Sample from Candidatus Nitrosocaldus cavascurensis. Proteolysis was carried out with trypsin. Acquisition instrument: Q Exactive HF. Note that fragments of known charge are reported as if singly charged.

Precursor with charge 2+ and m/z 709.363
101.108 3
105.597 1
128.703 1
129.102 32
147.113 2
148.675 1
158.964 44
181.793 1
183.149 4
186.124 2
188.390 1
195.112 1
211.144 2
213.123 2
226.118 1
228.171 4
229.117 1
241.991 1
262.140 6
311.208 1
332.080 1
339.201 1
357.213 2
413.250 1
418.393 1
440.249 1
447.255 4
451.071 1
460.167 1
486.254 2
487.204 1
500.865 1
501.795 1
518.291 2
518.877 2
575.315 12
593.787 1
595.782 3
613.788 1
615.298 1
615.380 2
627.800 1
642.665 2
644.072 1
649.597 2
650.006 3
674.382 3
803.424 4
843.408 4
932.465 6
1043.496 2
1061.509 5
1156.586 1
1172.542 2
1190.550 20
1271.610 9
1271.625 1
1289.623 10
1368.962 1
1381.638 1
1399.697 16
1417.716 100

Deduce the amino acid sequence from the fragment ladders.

Precursor m/z 709.363, charge 2+, neutral mass 1416.711 Da.

y series from the C-terminal end, starting value H2O + H+ (19.018):
y1 147.113: +128.095 = K
y2 262.140: +115.027 = D
y4 447.255: +185.115 = tentatively G + K, order unknown
y5 518.291: +71.036 = A
y6 575.315: +57.024 = G
y7 674.382: +99.067 = V
y8 803.424: +129.042 = E
y9 932.465: +129.041 = E
y10 1061.509: +129.044 = E
y11 1190.550: +129.041 = E
y12 1289.623: +99.073 = V
Last y ion to MH+: 128.10 = K

b-ion ladder, read starting at the N-terminus, from a single proton (1.007):
b2 228.171: +227.164 = tentatively K + V, order unknown
b3 357.213: +129.042 = E
b4 486.254: +129.041 = E
b5 615.298: +129.044 = E
b7 843.408: +228.110 = tentatively D + L/I, or E + V, or M + P, order unknown
b 1156.586: +313.178 = an open gap
b 1271.610: +115.024 = D
Gap between the last b ion and the whole peptide (MH+, less water): 128.10 = K

What the steps support is KVEEEEVGA{185.115}DK; they leave the rest open.

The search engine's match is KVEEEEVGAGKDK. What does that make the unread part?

185.115: GK, 185.116 by calculation
Peptide mass: 1416.710 Da (calculated).

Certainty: 99%
Matched peaks:
1417.716,precursor
129.102,y(1)-18
1190.550,y(11)
575.315,y(6)
1289.623,y(12)
1271.610,b(12)
262.140,y(2)
932.465,y(9)
1061.509,y(10)
803.424,y(8)
228.171,b(2)
447.255,y(4)
843.408,b(7)
674.382,y(7)
595.782,y(11)^2+
101.108,a(1)
518.291,y(5)
357.213,b(3)
1172.542,y(11)-18
1043.496,y(10)-18
147.113,y(1)
486.254,b(4)
211.144,b(2)-17
615.298,b(5)
627.800,b(12)-17^2+
1156.586,b(11)
487.204,internal VEEE
339.201,b(3)-18